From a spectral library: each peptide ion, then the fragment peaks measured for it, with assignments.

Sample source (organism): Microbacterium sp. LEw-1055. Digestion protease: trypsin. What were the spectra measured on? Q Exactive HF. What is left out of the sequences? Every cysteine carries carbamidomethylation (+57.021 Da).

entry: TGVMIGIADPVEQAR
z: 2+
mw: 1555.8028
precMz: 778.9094
msms:
  - {mz: 159.076, intensity: 19, label: "b2"}
  - {mz: 172.115, intensity: 3}
  - {mz: 175.119, intensity: 21, label: "y1"}
  - {mz: 213.124, intensity: 14}
  - {mz: 213.241, intensity: 8}
  - {mz: 217.137, intensity: 13}
  - {mz: 240.134, intensity: 4, label: "b3-H2O"}
  - {mz: 258.144, intensity: 69, label: "b3"}
  - {mz: 290.146, intensity: 6}
  - {mz: 313.190, intensity: 5}
  - {mz: 326.207, intensity: 4}
  - {mz: 361.189, intensity: 5, label: "a4"}
  - {mz: 374.215, intensity: 6, label: "y3"}
  - {mz: 389.186, intensity: 16, label: "b4"}
  - {mz: 682.348, intensity: 4, label: "y6-NH3"}
  - {mz: 699.378, intensity: 100, label: "y6"}
  - {mz: 728.398, intensity: 3}
  - {mz: 785.418, intensity: 19}
  - {mz: 814.407, intensity: 5, label: "y7"}
  - {mz: 885.442, intensity: 23, label: "y8"}
  - {mz: 898.479, intensity: 4}
  - {mz: 998.533, intensity: 5, label: "y9"}
  - {mz: 999.539, intensity: 24}
  - {mz: 1055.546, intensity: 45, label: "y10"}
  - {mz: 1155.632, intensity: 4}
  - {mz: 1168.621, intensity: 16, label: "y11"}
Confidence in the match: near certain